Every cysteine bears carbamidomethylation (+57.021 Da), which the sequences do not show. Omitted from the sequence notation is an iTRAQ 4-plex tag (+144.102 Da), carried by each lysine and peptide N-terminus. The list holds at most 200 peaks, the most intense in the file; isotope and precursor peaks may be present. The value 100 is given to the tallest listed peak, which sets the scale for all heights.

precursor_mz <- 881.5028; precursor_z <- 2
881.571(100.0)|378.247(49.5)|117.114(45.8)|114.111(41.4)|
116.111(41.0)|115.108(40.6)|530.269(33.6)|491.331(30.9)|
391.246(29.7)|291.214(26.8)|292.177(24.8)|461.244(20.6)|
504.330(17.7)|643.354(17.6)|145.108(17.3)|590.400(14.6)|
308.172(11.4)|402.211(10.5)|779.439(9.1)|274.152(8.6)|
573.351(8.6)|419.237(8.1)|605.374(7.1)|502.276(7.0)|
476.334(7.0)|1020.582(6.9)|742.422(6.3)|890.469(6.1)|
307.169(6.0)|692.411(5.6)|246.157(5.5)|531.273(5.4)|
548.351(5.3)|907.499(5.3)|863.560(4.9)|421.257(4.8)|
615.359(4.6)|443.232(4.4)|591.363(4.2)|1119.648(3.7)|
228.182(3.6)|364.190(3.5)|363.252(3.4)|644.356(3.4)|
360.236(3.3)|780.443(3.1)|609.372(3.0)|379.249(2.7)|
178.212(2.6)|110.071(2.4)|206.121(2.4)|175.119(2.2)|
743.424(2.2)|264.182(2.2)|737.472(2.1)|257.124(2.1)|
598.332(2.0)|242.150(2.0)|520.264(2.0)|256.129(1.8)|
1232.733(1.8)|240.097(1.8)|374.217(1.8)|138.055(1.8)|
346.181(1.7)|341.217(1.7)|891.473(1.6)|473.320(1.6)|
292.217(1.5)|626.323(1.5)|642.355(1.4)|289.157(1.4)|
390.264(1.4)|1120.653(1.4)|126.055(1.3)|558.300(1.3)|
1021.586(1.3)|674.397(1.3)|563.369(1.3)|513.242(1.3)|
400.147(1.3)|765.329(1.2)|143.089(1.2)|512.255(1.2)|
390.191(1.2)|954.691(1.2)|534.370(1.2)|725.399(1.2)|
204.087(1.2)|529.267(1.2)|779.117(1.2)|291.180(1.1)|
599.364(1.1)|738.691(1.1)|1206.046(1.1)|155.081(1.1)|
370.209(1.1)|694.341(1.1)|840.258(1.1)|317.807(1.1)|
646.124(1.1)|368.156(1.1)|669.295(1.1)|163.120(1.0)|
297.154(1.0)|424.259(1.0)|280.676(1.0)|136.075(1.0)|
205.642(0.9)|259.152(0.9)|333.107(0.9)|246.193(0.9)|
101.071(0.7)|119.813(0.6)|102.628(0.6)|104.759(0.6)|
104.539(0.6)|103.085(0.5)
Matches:
  EQQIVIQSSGGLSK (prob. 0.99)
Formula: C70[13C]6H132N20[15N]2O25
Error: +2.0 ppm
Explained intensity: 58%
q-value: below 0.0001
Precursor neutral mass: 1760.991 Da
Residues whose order the peaks leave open: none
Peak identities: immonium Q (101.071); reporter ion (114.111); reporter ion (115.108); reporter ion (116.111); reporter ion (117.114); cleaved tag (145.108); int. QI (242.150); a1 (246.157); int. QQ (257.124); b1 (274.152); y1 (291.214); y1 13C (292.217); int. QIV (341.217); y2-H2O (360.236); int. QQI (370.209); a2 (374.217); y2 (378.247); y2 13C (379.249); b2 (402.211); y3-H2O (473.320); y3 (491.331); a3 (502.276); b3-H2O (512.255); b3-NH3 (513.242); b3 (530.269); b3 13C (531.273); y4 (548.351); y5 (605.374); a4 (615.359); b4-NH3 (626.323); b4 (643.354); b4 13C (644.356); y6-H2O (674.397); y6 (692.411); b5-NH3 (725.399); b5 (742.422); b5 13C (743.424); y7 (779.439); y7 13C (780.443); y8-NH3 (890.469); y8-NH3 13C (891.473); y8 (907.499); y9 (1020.582); y9 13C (1021.586); y10 (1119.648); y10 13C (1120.653); y11 (1232.733)

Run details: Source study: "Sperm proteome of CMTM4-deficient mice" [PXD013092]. Sample from Mus musculus. The sample: material: sperm; itraq mix: Cmtm4 knockout and wild type. Peptides were generated by digestion with trypsin. Run on Q Exactive.